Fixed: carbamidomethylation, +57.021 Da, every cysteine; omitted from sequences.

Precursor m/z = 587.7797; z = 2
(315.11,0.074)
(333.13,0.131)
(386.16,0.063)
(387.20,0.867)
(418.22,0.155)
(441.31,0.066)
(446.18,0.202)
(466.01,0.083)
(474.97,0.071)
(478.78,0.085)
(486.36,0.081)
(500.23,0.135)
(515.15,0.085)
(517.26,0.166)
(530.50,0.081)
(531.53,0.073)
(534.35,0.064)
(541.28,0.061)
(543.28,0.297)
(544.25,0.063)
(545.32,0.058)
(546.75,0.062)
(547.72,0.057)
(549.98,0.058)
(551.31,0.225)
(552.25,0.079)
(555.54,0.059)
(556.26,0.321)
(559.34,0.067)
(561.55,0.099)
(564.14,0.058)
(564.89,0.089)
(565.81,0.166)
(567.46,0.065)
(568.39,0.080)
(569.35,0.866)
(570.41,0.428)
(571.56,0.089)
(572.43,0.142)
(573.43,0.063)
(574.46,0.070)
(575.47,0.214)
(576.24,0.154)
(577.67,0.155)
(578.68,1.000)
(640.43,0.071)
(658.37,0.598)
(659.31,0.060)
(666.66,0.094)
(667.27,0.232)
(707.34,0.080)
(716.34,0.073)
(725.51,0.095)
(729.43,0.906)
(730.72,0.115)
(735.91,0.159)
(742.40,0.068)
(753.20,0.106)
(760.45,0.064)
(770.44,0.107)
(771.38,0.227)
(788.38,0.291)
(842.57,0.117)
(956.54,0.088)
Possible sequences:
* MSNLAS(fo)GVPDR (prob. 90%)
Formula: C47H79N15O18S; Monoisotopic mass: 1173.5448 Da; Precursor error: +0.0 ppm; Precursor neutral mass: 1173.545 Da; Order not fixed by the main ion series: M1-S2, P9-R11
Peak annotations:
(315.11,0.074) (b3-H2O)
(333.13,0.131) (b3)
(386.16,0.063) (?)
(387.20,0.867) (y3)
(418.22,0.155) (a4)
(441.31,0.066) (?)
(446.18,0.202) (b4)
(466.01,0.083) (?)
(474.97,0.071) (?)
(478.78,0.085) (y9^2)
(486.36,0.081) (y4)
(500.23,0.135) (b5-NH3)
(515.15,0.085) (?)
(517.26,0.166) (b5)
(530.50,0.081) (?)
(531.53,0.073) (?)
(534.35,0.064) (?)
(541.28,0.061) (?)
(543.28,0.297) (y5)
(544.25,0.063) (y5 iso1)
(545.32,0.058) (?)
(546.75,0.062) (?)
(547.72,0.057) (?)
(549.98,0.058) (?)
(551.31,0.225) (?)
(552.25,0.079) (?)
(555.54,0.059) (?)
(556.26,0.321) (?)
(559.34,0.067) (?)
(561.55,0.099) (?)
(564.14,0.058) (?)
(564.89,0.089) (?)
(565.81,0.166) (?)
(567.46,0.065) (?)
(568.39,0.080) (?)
(569.35,0.866) (?)
(570.41,0.428) (?)
(571.56,0.089) (?)
(572.43,0.142) (?)
(573.43,0.063) (?)
(574.46,0.070) (?)
(575.47,0.214) (?)
(576.24,0.154) (?)
(577.67,0.155) (?)
(578.68,1.000) (p-H2O^2)
(640.43,0.071) (?)
(658.37,0.598) (y6)
(659.31,0.060) (y6 iso1)
(666.66,0.094) (?)
(667.27,0.232) (?)
(707.34,0.080) (?)
(716.34,0.073) (?)
(725.51,0.095) (?)
(729.43,0.906) (y7)
(730.72,0.115) (?)
(735.91,0.159) (?)
(742.40,0.068) (?)
(753.20,0.106) (?)
(760.45,0.064) (a8)
(770.44,0.107) (b8-H2O)
(771.38,0.227) (b8-NH3)
(788.38,0.291) (b8)
(842.57,0.117) (y8)
(956.54,0.088) (y9)

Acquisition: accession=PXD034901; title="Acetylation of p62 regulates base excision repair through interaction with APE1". Sample species: Homo sapiens. Recorded for this sample: material: cells; genotype: Flag-p62 K264Q (acetylation-mimic) expression; treatment: pull-down bait Flag-p62-K264Q; extract: Flag-M2 affinity purification. Digest: trypsin. Instrument: LTQ Orbitrap Elite (fragmentation by CID). MS2 resolution: low (0.5 m/z tolerance).